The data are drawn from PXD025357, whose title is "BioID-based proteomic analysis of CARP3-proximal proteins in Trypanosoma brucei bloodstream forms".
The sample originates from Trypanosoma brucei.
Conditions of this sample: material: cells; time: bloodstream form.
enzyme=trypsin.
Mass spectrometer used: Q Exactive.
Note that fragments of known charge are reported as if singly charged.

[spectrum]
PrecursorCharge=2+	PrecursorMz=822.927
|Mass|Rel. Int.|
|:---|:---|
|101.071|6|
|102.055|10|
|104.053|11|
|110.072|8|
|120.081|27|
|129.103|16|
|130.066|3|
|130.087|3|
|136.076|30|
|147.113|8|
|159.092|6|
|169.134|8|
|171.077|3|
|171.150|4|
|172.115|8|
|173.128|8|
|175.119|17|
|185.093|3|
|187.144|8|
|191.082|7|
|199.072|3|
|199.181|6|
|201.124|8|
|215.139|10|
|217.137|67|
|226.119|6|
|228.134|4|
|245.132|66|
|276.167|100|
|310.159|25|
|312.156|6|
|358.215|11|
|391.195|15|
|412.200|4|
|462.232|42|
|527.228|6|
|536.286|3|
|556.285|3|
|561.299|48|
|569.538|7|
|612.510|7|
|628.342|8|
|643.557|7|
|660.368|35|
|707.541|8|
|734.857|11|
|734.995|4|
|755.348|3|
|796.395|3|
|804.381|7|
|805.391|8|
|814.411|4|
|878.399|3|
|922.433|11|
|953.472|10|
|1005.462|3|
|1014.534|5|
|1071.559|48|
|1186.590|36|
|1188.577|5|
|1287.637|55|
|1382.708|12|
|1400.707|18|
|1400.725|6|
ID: MLLTDGK[Biotin]VVADTR
How sure: 0.90
Mods: biotinylation on K7; Monoisotopic mass: 1643.8375 Da; Bond coverage: 11 of 12; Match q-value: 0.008; Protein match: Pru domain-containing protein (Tb09.244.2850, Q38D00); Observed mass: 1643.839 Da
Identified fragments: y2 at 276.167, a2 at 217.137, b2 at 245.132, y10 at 1287.637, y8 at 1071.559, y5 at 561.299, y4 at 462.232, y9 at 1186.590, y6 at 660.368, y1 at 175.119, y3 at 391.195, y11-H2O at 1382.708, immonium M at 104.053, b3 at 358.215, int LT at 215.139, int LT-CO at 187.144, int DGK[Biotin] at 527.228, y11 at 1400.725, y7 at 1014.534, prec-NH3++ at 814.411, int GK[Biotin] at 412.200, b5-H2O at 556.285, y8++ at 536.286